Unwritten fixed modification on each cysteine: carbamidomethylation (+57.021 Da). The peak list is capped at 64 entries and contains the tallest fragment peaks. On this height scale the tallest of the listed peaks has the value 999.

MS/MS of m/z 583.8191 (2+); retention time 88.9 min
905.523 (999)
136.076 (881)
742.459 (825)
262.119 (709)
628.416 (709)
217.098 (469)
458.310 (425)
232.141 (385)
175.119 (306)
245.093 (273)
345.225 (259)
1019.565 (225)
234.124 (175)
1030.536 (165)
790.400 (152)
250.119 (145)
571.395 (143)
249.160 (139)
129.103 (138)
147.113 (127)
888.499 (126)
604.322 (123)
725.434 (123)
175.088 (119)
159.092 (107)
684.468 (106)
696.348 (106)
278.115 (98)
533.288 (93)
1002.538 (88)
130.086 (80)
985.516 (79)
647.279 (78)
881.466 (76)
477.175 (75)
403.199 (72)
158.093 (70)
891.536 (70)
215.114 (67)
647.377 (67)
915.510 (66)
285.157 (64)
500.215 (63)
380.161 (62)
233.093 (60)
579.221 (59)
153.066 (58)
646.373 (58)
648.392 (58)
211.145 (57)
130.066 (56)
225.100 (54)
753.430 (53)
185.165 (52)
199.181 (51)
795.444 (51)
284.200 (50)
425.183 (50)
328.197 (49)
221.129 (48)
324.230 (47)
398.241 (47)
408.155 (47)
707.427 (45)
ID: FNYNGLLIGR (99%)
Molecular formula: C54H83N15O14; Cleavages seen: 9 of 9; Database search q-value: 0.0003; Precursor neutral mass: 1165.624 Da; Order taken from the database: none
What each peak is: imm(Y) at 136.076, y1-NH3 at 158.093, y1 at 175.119, y2-NH3 at 215.114, y2 at 232.141, a2 at 234.124, b2-NH3 at 245.093, internal-NY-CO at 250.119, b2 at 262.119, internal-NY at 278.115, internal-NGL at 285.157, y3-NH3 at 328.197, y3 at 345.225, internal-NGLL at 398.241, b3-NH3 at 408.155, b3 at 425.183, y4 at 458.310, y5 at 571.395, b5-NH3 at 579.221, y6 at 628.416, y7-NH3 at 725.434, y7 at 742.459, y8-NH3 at 888.499, y8 at 905.523, y9-NH3 at 1002.538, y9 at 1019.565

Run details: Material from Bombyx mori was analysed. The sample: material: whole animal; time: pupa, day 3 post-pupation; stage: pupa. Digested with trypsin. Tandem mass spectra were obtained on Orbitrap Exploris 480 by means of HCD fragmentation.